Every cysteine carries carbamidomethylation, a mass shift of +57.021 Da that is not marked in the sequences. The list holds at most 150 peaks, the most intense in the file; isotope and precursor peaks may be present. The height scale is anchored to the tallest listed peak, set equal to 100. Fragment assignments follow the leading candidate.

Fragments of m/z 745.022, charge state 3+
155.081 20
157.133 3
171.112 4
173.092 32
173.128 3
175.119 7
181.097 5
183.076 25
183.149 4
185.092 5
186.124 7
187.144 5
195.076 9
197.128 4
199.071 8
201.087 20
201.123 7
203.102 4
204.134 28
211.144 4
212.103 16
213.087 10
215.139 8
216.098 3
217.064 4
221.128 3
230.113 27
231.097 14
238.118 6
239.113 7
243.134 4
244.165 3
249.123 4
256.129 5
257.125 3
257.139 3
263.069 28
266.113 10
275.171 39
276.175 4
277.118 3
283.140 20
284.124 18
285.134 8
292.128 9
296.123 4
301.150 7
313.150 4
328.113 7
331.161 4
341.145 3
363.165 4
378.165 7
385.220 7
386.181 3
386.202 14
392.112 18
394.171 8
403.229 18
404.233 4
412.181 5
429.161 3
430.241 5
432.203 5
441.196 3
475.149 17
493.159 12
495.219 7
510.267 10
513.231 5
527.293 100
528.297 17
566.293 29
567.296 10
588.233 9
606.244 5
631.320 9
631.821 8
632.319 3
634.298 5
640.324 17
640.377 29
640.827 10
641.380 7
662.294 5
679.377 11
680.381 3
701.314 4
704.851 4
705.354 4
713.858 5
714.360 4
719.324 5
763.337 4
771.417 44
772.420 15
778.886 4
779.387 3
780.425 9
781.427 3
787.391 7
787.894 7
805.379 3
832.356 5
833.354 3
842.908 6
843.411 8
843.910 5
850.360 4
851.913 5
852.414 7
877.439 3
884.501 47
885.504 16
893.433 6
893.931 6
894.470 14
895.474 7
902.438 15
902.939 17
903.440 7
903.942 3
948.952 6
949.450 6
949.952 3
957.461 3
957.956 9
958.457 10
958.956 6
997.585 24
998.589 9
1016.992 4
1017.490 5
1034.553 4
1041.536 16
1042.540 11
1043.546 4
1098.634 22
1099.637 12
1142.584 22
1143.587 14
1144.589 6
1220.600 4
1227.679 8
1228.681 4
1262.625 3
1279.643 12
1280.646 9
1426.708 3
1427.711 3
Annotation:
  204.134 y2
  275.171 y3
  403.229 y4
  566.293 y5
  679.377 y6
  780.425 y7
  894.470 y8
  1041.536 y9
  1142.584 y10
  1279.643 y11
  640.324 y11++
  1426.708 y12
  713.858 y12++
  787.391 y13++
  851.913 y14++
  902.438 y15++
  1016.992 y17++
  201.087 b2
  186.124 y2-H2O
  385.220 y4-H2O
  386.202 y4-NH3
  877.439 y8-NH3
  1262.625 y11-NH3
  631.320 y11-H2O++
  704.851 y12-H2O++
  778.886 y13-NH3++
  842.908 y14-H2O++
  893.433 y15-H2O++
  957.461 y16-H2O++
  957.956 y16-NH3++
  183.076 b2-H2O
  284.124 b3-H2O
  412.181 b4-H2O
  513.231 b5-H2O
  173.092 a2
  257.125 int QAG
  283.140 int ATQ-H2O
  301.150 int ATQ
  313.150 int TQT-H2O
  331.161 int TQT
  363.165 int TFN
  378.165 int TEF
  386.181 int FHT
  432.203 int FFH
  276.175 y3 M+1
  404.233 y4 M+1
  567.296 y5 M+1
  631.821 y11-H2O++ M+1
  632.319 y11-H2O++ M+2
  640.827 y11++ M+1
  680.381 y6 M+1
  705.354 y12-H2O++ M+1
  714.360 y12++ M+1
  779.387 y13-NH3++ M+1
  781.427 y7 M+1
  787.894 y13++ M+1
  843.411 y14-H2O++ M+1
  843.910 y14-H2O++ M+2
  852.414 y14++ M+1
  893.931 y15-H2O++ M+1
  895.474 y8 M+1
  902.939 y15++ M+1
  903.440 y15++ M+2
  903.942 y15++ M+3
  958.457 y16-NH3++ M+1
  958.956 y16-NH3++ M+2
  1017.490 y17++ M+1
  1042.540 y9 M+1
  1043.546 y9 M+2
  1143.587 y10 M+1
  1144.589 y10 M+2
  1280.646 y11 M+1
  1427.711 y12 M+1
Sequence: EATQTEFFHTFNTLYQAGK, probability 0.99
Mods: none
Formula: C102H145N25O32
Calculated monoisotopic mass: 2232.0487 Da
Matched intensity: 46%
Cleavages seen: 15 of 18
Neutral mass: 2232.044 Da
Stretches of unproven order: E1-A2, T3-Q4, G18-K19

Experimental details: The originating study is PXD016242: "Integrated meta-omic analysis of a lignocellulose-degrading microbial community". Sample details: organism: SEM1b microbial consortium (Ruminiclostridium thermocellum, Coprothermobacter proteolyticus, Methanothermobacter thermautotrophicus and others); material: cells from culture; medium: spruce cellulose medium; time: 13 h. The sample was digested using trypsin. Mass spectrometer: Q Exactive. Fragmentation method: HCD.